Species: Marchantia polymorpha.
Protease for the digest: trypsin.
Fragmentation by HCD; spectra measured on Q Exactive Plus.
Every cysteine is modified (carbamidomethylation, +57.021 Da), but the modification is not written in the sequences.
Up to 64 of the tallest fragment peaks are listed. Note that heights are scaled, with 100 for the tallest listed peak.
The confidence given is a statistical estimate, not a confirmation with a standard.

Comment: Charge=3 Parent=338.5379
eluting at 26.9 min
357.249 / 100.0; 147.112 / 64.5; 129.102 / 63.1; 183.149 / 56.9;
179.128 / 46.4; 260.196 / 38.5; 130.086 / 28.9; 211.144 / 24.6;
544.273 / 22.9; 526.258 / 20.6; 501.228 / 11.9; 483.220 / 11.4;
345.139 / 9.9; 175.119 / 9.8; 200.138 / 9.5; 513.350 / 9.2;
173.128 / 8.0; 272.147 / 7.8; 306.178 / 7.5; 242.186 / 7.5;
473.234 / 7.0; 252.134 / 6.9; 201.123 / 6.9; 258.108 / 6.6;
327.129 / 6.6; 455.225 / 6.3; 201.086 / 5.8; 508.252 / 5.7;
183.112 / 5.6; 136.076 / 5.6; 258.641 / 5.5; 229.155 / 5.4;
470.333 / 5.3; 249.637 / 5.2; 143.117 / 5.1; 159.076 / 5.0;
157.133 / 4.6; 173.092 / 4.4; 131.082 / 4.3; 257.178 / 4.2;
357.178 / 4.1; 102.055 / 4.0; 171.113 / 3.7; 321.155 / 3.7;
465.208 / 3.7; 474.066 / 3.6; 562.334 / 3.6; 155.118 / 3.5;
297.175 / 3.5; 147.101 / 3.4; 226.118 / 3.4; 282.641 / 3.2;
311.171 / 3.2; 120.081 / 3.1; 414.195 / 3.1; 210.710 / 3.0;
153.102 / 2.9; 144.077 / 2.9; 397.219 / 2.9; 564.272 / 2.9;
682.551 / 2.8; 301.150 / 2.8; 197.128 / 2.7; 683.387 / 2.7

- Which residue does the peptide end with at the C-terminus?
  K, that is, lysine.

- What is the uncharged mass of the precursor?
  M = (m/z − 1.00728) × 3 = 1012.592 Da.

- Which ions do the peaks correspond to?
  imm E	102.055
y1-H2O	129.102
y1-NH3	130.086
y1	147.112
int. AE-CO	173.092
int. SL-CO	173.128
y3(2+)	179.128
b2-NH3	183.112
int. LP-CO	183.149
b2	200.138
int. AE	201.086
int. SL	201.123
int. LP	211.144
y2-H2O	242.186
int. AEG	258.108
y2	260.196
int. AEGS	345.139
y3	357.249
y4	470.333
b6-H2O	526.258
b6	544.273

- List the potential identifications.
  AKAEGSLPLK
Match confidence: confident, 98%
Lower-ranked matches: none

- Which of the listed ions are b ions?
  b2 and b6.